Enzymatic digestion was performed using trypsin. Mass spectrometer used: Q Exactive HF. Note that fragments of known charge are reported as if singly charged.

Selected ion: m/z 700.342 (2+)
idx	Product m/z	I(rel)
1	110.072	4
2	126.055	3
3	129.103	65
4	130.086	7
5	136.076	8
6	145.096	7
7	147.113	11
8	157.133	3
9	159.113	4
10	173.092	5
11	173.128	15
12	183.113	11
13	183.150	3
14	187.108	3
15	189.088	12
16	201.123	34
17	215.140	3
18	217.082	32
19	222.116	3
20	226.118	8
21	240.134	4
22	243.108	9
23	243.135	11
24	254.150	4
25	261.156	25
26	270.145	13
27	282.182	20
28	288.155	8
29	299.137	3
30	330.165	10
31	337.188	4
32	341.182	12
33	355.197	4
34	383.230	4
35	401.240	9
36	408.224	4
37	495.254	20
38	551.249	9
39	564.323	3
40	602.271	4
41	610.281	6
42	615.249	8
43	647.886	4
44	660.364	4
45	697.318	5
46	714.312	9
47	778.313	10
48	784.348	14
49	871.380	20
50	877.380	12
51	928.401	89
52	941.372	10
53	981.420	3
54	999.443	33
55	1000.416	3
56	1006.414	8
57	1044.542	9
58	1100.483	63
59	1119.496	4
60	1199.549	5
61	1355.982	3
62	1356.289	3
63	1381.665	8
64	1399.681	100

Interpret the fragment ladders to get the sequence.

The neutral mass calculated from the precursor m/z 700.342 and charge 2+ is 1398.669 Da.

y series, C-terminal residue first, counted from water plus a proton (19.018):
y1 147.113: +128.095 = K
y2 261.156: +114.043 = N
y3 408.224: +147.068 = F
y4 495.254: +87.030 = S
y5 610.281: +115.027 = D
y6 697.318: +87.037 = S
y7 784.348: +87.030 = S
y8 871.380: +87.032 = S
y9 928.401: +57.021 = G
y10 999.443: +71.042 = A
y11 1100.483: +101.040 = T
y12 1199.549: +99.066 = V
End of the y ladder to MH+: 200.13 = tentatively L/I + S, or T + V, order unknown

For the b series, read from the N-terminus and start from a proton (1.007):
b2 201.123: +200.116 = tentatively L/I + S, or T + V, order unknown
b4 401.240: +200.117 = tentatively L/I + S, or T + V, order unknown

What the steps support is (200.116 Da)VTAGSSSDSFNK; they leave the rest open.

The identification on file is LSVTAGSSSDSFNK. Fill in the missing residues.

Gap 200.116 -> LS (200.116)
The whole peptide comes to 1398.663 Da, against 1398.669 measured.

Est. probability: 90%
Fragment assignments: 129.103: y1-H2O | 130.086: y1-NH3 | 145.096: internal TA-CO | 147.113: y1 | 159.113: internal SV-CO | 173.092: internal TA | 173.128: a2 | 183.113: b2-H2O | 187.108: internal SV | 201.123: b2 | 261.156: y2 | 270.145: internal SVT-H2O | 282.182: b3-H2O | 288.155: internal SVT | 383.230: b4-H2O | 401.240: b4 | 408.224: y3 | 495.254: y4 | 610.281: y5 | 697.318: y6 | 784.348: y7 | 871.380: y8 | 928.401: y9 | 981.420: y10-H2O | 999.443: y10 | 1100.483: y11 | 1199.549: y12